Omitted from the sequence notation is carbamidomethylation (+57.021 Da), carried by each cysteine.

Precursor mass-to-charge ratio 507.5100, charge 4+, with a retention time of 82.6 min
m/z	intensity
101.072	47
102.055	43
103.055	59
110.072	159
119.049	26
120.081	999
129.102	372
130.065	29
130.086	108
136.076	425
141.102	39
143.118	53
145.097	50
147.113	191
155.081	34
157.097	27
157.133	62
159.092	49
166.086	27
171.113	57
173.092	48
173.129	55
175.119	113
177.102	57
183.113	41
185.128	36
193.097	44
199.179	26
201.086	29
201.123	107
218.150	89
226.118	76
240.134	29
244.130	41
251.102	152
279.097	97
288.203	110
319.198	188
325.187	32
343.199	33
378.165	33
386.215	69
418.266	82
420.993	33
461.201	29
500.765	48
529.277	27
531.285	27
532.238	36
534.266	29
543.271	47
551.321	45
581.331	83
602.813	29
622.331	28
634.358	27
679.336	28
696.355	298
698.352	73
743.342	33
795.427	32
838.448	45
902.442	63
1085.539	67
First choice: DKVAGHSLGYGFVN[Deamidated]YVTAK
Reliability: 99%
Mods: deamidation on N14; Cleavages seen: 10 of 18; Protein: ELAV-like protein 1 (ELAVL1, Q15717); Position in protein: 54-72; Organism: Homo sapiens; Neutral mass: 2026.011 Da
Assigned peaks:
| m/z | ion |
|---|---|
| 147.113 | y1 +K |
| 218.150 | y2 +A |
| 319.198 | y3 +T |
| 418.266 | y4 +V |
| 581.331 | y5 +Y |
| 696.355 | y6 +N[Deamidated] |
| 795.427 | y7 +V |
| 244.130 | b2 +DK |
| 343.199 | b3 +V |
| 1085.539 | b11 |
| 543.271 | b11++ |
| 129.102 | y1-H2O |
| 130.086 | y1-NH3 |
| 201.123 | y2-NH3 |
| 679.336 | y6-NH3 |
| 226.118 | b2-H2O |
| 325.187 | b3-H2O |
| 534.266 | b11-H2O++ |
| 143.118 | internal VA-CO |
| 145.097 | internal TA-CO |
| 155.081 | internal TA-H2O |
| 171.113 | internal VA |
| 173.092 | internal TA |
| 251.102 | internal N[Deamidated]Y-CO |
| 279.097 | internal N[Deamidated]Y |
| 378.165 | internal VN[Deamidated]Y |
| 110.072 | imm. H |
| 120.081 | imm. F |
| 136.076 | imm. Y |

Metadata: The sample was sourced from Homo sapiens. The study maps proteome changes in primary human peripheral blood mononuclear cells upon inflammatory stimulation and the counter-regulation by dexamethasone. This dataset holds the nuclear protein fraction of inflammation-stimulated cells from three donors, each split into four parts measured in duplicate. For digestion, trypsin was used. Peptides were fragmented with HCD.